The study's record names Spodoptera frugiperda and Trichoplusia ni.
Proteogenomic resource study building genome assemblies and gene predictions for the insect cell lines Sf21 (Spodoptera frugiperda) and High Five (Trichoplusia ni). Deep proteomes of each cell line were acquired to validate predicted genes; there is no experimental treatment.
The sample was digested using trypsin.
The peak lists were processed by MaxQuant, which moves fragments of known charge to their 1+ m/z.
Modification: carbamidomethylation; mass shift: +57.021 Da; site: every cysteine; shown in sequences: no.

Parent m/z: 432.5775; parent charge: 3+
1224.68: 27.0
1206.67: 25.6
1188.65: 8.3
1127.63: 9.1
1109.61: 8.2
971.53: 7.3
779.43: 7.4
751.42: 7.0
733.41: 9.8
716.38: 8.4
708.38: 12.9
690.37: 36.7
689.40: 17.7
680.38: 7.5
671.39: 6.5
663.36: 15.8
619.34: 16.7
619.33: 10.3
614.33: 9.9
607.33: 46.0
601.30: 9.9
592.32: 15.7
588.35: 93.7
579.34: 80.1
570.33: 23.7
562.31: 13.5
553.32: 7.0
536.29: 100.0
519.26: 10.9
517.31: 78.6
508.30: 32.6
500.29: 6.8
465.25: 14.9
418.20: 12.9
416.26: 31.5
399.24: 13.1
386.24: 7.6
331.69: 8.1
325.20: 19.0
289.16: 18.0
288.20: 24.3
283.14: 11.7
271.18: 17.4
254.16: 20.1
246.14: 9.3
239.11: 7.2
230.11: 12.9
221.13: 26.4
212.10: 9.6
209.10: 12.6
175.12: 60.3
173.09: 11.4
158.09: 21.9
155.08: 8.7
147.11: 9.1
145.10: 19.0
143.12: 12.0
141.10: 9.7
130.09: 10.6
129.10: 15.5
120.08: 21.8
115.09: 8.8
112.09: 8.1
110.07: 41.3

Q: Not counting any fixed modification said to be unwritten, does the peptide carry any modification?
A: No reportable modification.

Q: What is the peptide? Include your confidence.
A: APRPNATATQLR
Confidence: 0.99

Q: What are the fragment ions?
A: 175.12 = y1, 288.20 = y2, 416.26 = y3, 517.31 = y4, 588.35 = y5, 689.40 = y6, 971.53 = y9, 1127.63 = y10, 1224.68 = y11, 325.20 = b3, 536.29 = b5, 607.33 = b6, 708.38 = b7, 158.09 = y1-NH3, 271.18 = y2-NH3, 399.24 = y3-NH3, 500.29 = y4-NH3, 570.33 = y5-H2O, 1109.61 = y10-H2O, 1206.67 = y11-H2O, 690.37 = b7-H2O, 141.10 = a2, 508.30 = a5, 579.34 = a6, 680.38 = a7, 145.10 = AT-CO internal, 155.08 = AT-H2O internal, 173.09 = AT internal, 212.10 = PN internal, 230.11 = TQ internal, 254.16 = PR internal, 283.14 = PNA internal, 465.25 = PRPN internal, 112.09 = R-NH3 immonium

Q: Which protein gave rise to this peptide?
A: Protein purity of essence isoform X1 (LOC118262946, A0A9R0DUV4, Spodoptera frugiperda), residues 4174 to 4185 (other genes whose proteins hold it: 1).

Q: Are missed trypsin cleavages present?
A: Missed sites: 0.

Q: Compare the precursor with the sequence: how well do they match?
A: The error is +0.1 ppm relative to the theoretical m/z of 432.5775.